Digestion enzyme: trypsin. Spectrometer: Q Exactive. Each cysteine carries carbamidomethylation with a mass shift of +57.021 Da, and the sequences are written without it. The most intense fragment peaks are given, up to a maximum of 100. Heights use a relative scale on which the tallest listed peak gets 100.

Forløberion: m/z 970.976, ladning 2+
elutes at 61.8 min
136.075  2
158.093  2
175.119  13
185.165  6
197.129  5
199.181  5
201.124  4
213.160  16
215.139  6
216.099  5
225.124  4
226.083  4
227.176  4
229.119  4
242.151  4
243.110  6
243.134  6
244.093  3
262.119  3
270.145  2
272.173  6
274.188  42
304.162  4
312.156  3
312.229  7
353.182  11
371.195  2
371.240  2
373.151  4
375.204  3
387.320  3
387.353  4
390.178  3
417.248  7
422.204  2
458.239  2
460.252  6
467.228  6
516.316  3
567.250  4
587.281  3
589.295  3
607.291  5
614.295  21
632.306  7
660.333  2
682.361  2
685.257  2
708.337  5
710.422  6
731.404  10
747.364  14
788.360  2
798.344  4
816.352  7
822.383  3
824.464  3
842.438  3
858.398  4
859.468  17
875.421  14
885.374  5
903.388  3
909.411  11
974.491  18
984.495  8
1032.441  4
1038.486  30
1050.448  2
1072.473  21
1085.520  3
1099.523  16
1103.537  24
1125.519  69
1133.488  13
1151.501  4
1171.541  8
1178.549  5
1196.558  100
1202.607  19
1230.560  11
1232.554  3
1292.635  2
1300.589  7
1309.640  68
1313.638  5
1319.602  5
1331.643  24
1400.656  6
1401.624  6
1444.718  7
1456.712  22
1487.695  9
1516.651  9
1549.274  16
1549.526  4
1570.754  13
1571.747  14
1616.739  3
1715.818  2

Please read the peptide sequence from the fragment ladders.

At charge 2+, a precursor m/z of 970.976 gives a neutral mass of 1939.937 Da.

In the y series, reading runs from the C-terminus and begins at water plus a proton (19.018):
y1 175.119: +156.101 = R
y2 274.188: +99.069 = V
y ion 460.252: +186.064 = a gap that could be W, or A + D, or E + G
y ion 589.295: +129.043 = E
y ion 660.333: +71.038 = A
y ion 747.364: +87.031 = S
y ion 875.421: +128.057 = Q
y ion 1038.486: +163.065 = Y
y ion 1125.519: +87.033 = S
y ion 1196.558: +71.039 = A
y ion 1309.640: +113.082 = L/I
y ion 1456.712: +147.072 = F
y ion 1570.754: +114.042 = N
Going from the last y ion to the whole peptide (MH+): 370.19 = a stretch of undetermined residues

Reading from the N-terminal end, the b series starts at a proton (1.007):
b2 243.134: +242.127 = a gap that could be E + L/I, or K + N
b3 371.195: +128.061 = Q
b5 632.306: +261.111 = a gap that could be F + N

Result: <gap 242.127>QNFLASYQSAE<gap 186.064>VR, incomplete where a mass is shown. Read L as L or I.

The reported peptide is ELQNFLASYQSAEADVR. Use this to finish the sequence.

EL weighs 242.127, for the gap of 242.127.
AD weighs 186.064, for the gap of 186.064.
Total: 1939.928 Da calculated, 1939.937 Da from the precursor.

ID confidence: 99%
Fragment matches:
136.08  imm. Y
158.09  y1-17
175.12  y1
215.14  a2
216.10  QS internal
225.12  b2-18
242.15  LQ internal
243.11  QN internal
243.13  b2
262.12  NF internal
274.19  y2
353.18  b3-18
371.20  b3
375.20  NFL internal
390.18  QNF internal
460.25  y4
467.23  b4-18
589.30  y5
614.30  b5-18
632.31  b5
660.33  y6
747.36  y7
858.40  y8-17
875.42  y8
1038.49  y9
1125.52  y10
1178.55  y11-18
1196.56  y11
1309.64  y12
1456.71  y13
1570.75  y14
1571.75  y14 13C
Probably co-isolated: VLVLDTEVYSNTGGQMSK, 2+, precursor 970.98. Ions: b2 213.16, b3 312.23, y6 607.29, y7 708.34, y8 822.38, y9 909.41, y10 1072.47, y11 1171.54, y12 1300.59, y14 1516.65